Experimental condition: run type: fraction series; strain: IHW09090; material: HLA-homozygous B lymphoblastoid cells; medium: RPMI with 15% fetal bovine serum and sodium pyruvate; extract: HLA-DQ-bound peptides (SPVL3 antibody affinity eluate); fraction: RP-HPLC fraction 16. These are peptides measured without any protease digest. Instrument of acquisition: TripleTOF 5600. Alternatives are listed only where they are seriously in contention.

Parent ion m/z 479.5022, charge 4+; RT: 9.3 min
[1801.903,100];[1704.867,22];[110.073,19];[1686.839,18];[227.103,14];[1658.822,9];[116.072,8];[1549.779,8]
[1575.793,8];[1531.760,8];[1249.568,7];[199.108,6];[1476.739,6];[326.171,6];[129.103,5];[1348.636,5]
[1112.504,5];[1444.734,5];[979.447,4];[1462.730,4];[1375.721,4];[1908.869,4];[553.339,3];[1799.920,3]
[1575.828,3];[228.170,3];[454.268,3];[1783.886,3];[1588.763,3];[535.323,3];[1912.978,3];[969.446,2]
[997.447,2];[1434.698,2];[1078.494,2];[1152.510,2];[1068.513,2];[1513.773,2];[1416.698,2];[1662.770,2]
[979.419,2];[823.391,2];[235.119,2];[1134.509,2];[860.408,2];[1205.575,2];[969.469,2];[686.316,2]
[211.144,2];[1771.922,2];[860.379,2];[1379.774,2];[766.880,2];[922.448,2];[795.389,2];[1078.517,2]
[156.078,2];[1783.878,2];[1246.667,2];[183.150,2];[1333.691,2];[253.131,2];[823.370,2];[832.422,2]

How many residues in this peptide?
It contains 19 residues.

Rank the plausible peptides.
IPEVKVHSGRGAGAESSHP - 99%

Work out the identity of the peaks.
110.07: imm(H); 116.07: y1; 183.15: a2; 199.11: int(PE-CO); 211.14: b2; 227.10: int(PE); 228.17: int(VK); 235.12: y2-H2O; 253.13: y2; 326.17: int(PEV); 454.27: int(PEVK); 553.34: int(PEVKV); 1112.50: y12; 1249.57: y13; 1348.64: y14; 1476.74: y15; 1575.79: y16; 1575.83: b16; 1686.84: y17-H2O; 1704.87: y17; 1771.92: a18; 1783.89: y18-H2O; 1799.92: b18; 1801.90: y18

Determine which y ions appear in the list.
y1, y2, y12, y13, y14, y15, y16, y17 and y18.

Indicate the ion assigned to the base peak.
m/z 1801.903 corresponds to y18, i.e. the last 18 residues (PEVKVHSGRGAGAESSHP), charge 1+.

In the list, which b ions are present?
b2, b16 and b18.

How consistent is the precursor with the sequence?
The expected m/z is 479.5000, making the error +4.7 ppm.